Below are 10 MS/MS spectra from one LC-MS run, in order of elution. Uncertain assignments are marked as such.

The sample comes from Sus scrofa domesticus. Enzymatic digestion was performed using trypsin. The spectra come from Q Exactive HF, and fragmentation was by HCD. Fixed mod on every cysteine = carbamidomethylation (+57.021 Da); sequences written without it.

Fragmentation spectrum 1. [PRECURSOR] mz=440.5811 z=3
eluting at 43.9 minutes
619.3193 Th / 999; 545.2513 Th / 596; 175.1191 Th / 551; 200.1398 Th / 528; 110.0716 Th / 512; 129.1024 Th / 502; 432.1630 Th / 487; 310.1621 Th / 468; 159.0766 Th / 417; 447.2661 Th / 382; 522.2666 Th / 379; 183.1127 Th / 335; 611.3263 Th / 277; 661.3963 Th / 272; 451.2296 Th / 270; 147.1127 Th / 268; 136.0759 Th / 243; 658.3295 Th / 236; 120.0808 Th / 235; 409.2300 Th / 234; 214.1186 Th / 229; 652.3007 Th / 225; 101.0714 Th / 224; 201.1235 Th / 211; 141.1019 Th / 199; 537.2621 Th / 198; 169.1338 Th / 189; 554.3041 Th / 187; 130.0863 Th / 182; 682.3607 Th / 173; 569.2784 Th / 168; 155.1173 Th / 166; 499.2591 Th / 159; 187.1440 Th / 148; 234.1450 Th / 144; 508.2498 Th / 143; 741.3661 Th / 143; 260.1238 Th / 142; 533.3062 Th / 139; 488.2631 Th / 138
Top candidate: RCDIITISGRK with an M+1 precursor 0.99
PTMs: only the fixed ones; Chemical formula: C54H99N19O17S; Protein: Vigilin (HDLBP, A0A0B8S073); Taxon: Sus scrofa; Observed mass: 1318.721 Da (M+1 peak)
Explained peaks:
129.1024	y1-H2O
130.0863	y1-NH3
147.1127	y1
432.1630	b3
447.2661	y4
545.2513	b4
658.3295	b5
661.3963	y6
741.3661	b6-H2O

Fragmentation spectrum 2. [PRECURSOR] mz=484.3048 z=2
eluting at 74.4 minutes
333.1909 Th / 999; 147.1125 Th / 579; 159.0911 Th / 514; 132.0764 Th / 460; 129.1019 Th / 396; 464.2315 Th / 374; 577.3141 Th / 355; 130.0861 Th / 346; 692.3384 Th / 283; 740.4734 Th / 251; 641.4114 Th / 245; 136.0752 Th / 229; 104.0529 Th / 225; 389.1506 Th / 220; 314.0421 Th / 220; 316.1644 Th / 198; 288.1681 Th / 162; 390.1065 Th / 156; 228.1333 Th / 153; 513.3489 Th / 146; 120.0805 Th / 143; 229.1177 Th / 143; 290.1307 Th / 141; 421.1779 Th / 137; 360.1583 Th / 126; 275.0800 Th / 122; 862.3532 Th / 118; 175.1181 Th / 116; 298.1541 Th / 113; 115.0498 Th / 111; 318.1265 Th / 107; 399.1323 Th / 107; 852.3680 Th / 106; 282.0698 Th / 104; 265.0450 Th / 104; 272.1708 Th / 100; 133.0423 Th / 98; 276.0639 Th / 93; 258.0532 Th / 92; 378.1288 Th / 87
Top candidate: [Carbamyl]-AIVQLKPR 0.35
Observed mass: 966.595 Da
Explained peaks:
115.0498	b1
175.1181	y1
228.1333	b2
272.1708	y2
513.3489	y4
641.4114	y5
740.4734	y6

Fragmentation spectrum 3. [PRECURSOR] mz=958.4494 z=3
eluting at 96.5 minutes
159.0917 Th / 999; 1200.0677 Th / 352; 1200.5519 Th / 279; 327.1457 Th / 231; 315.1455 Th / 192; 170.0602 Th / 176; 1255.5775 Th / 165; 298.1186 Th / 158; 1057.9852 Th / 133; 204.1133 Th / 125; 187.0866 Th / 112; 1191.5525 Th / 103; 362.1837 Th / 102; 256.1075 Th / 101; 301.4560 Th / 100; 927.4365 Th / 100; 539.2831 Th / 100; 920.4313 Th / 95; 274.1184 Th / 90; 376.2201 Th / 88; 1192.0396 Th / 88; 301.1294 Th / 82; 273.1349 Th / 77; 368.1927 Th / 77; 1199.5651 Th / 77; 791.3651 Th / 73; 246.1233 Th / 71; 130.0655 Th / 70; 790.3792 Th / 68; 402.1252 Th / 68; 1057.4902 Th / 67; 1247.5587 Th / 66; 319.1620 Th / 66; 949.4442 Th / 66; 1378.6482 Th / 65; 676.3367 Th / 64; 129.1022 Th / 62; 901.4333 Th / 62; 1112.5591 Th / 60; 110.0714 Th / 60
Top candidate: ASWQGGGIFQCAVMHEALHN[Deamidated]HYTQK with an M+2 precursor 0.55; ASWQGGGIFQCAVMHEALHNHYTQK with an M+3 precursor 0.35
A deamidated peptide is hard to tell from a heavier isotope of the unmodified one.
Observed mass: 2872.326 Da (M+2 peak)
Explained peaks (best match):
110.0714	immonium H
129.1022	y1-H2O
159.0917	immonium W
246.1233	int SW-CO
256.1075	int SW-H2O
273.1349	int HY-CO
274.1184	int SW
301.1294	int HY
315.1455	int WQ
327.1457	b3-H2O
376.2201	y3
539.2831	y4
676.3367	y5
791.3651	y6
920.4313	y15++
1057.9852	y17++
1112.5591	y9
1191.5525	y21-NH3++
1200.0677	y21++
1255.5775	y22-NH3++
1378.6482	y11

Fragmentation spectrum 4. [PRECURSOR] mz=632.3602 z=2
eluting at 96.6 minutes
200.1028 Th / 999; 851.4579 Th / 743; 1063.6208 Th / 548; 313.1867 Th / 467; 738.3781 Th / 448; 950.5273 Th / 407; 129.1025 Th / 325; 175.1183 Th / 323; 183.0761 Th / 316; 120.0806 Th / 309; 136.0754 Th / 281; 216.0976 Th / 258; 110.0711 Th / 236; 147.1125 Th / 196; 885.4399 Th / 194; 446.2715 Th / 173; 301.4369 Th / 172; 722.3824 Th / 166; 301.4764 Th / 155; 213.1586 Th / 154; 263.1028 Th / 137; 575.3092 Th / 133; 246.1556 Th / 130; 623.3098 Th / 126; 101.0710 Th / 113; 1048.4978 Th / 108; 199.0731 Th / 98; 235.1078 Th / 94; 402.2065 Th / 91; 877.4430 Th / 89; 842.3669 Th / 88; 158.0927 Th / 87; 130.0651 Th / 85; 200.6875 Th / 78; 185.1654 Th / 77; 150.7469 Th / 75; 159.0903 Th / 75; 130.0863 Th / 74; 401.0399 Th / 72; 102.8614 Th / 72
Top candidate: AQLVLYESALR with an M+1 precursor 0.99
PTMs: none; Chemical formula: C57H95N15O17; Observed mass: 1262.706 Da (M+1 peak)
Explained peaks:
101.0710	immonium Q
136.0754	immonium Y
158.0927	y1-NH3
175.1183	y1
183.0761	b2-NH3
185.1654	int LV-CO
200.1028	b2
213.1586	int LV
313.1867	b3
446.2715	y4
575.3092	y5
738.3781	y6
851.4579	y7
950.5273	y8
1063.6208	y9

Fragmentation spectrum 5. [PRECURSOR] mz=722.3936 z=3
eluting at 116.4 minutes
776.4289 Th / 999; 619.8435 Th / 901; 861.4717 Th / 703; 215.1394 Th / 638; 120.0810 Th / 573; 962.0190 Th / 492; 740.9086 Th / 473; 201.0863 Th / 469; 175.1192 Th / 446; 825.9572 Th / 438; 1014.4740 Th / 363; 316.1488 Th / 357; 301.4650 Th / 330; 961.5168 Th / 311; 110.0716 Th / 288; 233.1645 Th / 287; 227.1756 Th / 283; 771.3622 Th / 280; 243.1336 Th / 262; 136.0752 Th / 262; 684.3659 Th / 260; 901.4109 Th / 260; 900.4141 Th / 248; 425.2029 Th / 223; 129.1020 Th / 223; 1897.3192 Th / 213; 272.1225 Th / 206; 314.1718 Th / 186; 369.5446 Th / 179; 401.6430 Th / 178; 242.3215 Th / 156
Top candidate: ELAEAVALEPELAALPSERR with an M+1 precursor 0.90
PTMs: none; Chemical formula: C94H158N26O32; Observed mass: 2164.159 Da (M+1 peak)
Explained peaks:
175.1192	y1
201.0863	int AE
215.1394	a2
243.1336	b2
272.1225	int AEA
314.1718	b3
425.2029	b4-H2O
619.8435	y11++
684.3659	b7
740.9086	y13++
776.4289	y14++
825.9572	y15++
861.4717	y16++
961.5168	y18++
962.0190	y18++ isotope

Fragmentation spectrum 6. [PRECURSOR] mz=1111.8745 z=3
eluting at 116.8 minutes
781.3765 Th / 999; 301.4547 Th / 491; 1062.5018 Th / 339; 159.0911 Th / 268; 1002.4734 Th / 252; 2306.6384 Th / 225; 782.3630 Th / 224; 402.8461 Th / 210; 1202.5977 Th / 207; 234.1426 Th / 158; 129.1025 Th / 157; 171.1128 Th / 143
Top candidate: REAATSLESGLSWPSPTPPFSAPSQDQATTSK with an M+2 precursor 0.60
Observed mass: 3332.602 Da (M+2 peak)
Explained peaks:
129.1025	y1-H2O
159.0911	immonium W
171.1128	int GL
234.1426	y2
781.3765	y15++
1002.4734	b10
1062.5018	y10
1202.5977	b12

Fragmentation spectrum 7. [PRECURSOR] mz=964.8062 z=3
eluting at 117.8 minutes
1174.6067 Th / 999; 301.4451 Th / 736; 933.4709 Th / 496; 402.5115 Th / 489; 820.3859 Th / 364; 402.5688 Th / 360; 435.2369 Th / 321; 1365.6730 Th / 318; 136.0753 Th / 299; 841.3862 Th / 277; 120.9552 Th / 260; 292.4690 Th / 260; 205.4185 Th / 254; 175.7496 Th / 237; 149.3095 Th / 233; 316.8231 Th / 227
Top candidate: SLGCDRPINYNAEQVGAILQQEYPR with an M+1 precursor 0.45; SLGCDRPINYN[Deamidated]AEQVGAILQQEYPR 0.05
A deamidated peptide is hard to tell from a heavier isotope of the unmodified one.
Observed mass: 2891.397 Da (M+1 peak)
Explained peaks (best match):
136.0753	immonium Y
435.2369	y3
820.3859	y6
933.4709	y7
1174.6067	y10

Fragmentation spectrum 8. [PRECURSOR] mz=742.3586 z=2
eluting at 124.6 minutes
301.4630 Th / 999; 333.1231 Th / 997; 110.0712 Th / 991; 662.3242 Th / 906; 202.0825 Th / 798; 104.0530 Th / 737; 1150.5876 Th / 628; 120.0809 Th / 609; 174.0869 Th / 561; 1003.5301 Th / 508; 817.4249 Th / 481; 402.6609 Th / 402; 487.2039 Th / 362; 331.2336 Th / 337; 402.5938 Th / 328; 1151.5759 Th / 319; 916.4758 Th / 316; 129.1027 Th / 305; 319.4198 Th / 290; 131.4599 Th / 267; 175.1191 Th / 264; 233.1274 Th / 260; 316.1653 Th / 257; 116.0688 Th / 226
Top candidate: NSMFSVLDEEIAK with an M+1 precursor 0.90
PTMs: none; Chemical formula: C64H103N15O23S; Observed mass: 1482.703 Da (M+1 peak)
Explained peaks:
104.0530	immonium M
120.0809	immonium F
129.1027	y1-H2O
174.0869	a2
202.0825	b2
331.2336	y3
333.1231	b3
487.2039	int LDEE
817.4249	y7
1003.5301	y9
1150.5876	y10

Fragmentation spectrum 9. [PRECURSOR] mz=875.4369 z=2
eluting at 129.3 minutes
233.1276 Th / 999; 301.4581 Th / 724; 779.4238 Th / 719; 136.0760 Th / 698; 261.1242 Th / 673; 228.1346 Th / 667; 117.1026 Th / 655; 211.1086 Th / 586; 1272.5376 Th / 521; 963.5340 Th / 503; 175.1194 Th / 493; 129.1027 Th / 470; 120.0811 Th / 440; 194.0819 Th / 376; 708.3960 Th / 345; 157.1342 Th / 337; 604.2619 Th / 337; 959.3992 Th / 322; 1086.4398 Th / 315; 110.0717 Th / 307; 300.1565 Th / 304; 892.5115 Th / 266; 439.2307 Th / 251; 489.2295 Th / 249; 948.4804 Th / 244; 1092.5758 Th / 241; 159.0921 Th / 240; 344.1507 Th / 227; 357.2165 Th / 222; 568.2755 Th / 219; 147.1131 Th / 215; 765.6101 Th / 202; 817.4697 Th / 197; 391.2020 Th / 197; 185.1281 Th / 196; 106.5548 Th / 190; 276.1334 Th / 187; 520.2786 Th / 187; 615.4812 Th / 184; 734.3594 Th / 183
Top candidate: AIDENNEAIACFLIR with an M+1 precursor 0.98
PTMs: only the fixed ones; Chemical formula: C75H121N21O25S; Observed mass: 1748.859 Da (M+1 peak)
Explained peaks:
120.0811	immonium F
157.1342	a2
175.1194	y1
185.1281	b2
300.1565	b3
708.3960	y5
779.4238	y6
892.5115	y7
963.5340	y8
1092.5758	y9

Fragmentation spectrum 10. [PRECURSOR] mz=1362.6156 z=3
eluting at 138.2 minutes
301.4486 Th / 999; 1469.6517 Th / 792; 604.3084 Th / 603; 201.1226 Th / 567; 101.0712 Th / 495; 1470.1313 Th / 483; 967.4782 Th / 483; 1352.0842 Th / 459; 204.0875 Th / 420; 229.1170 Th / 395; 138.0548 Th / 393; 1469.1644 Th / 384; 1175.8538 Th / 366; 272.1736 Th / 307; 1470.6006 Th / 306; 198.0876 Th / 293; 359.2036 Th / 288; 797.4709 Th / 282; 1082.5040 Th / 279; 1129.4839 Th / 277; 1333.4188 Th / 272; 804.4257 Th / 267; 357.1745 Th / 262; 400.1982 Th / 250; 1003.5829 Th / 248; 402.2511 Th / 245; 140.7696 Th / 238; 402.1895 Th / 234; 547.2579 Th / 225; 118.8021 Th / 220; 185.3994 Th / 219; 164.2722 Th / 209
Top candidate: DLQSEFGIAADPHPSQFSPSGWSQDTSQDYSLGSTSPR with an M+3 precursor 0.35; DLQSEFGIAADPHPSQFSPSGWSQ[Deamidated]DTSQDYSLGSTSPR with an M+2 precursor 0.10; DLQSEFGIAADPHPSQ[Deamidated]FSPSGWSQDTSQDYSLGSTSPR with an M+2 precursor 0.10; DLQSEFGIAADPHPSQFSPSGWSQDTSQ[Deamidated]DYSLGSTSPR with an M+2 precursor 0.10
A deamidated peptide is hard to tell from a heavier isotope of the unmodified one.
Observed mass: 4084.825 Da (M+3 peak)
Explained peaks (best match):
101.0712	immonium Q
201.1226	a2
229.1170	b2
272.1736	y2
357.1745	b3
359.2036	y3
547.2579	int PHPSQ
604.3084	y6
804.4257	y8
967.4782	y9
1082.5040	y10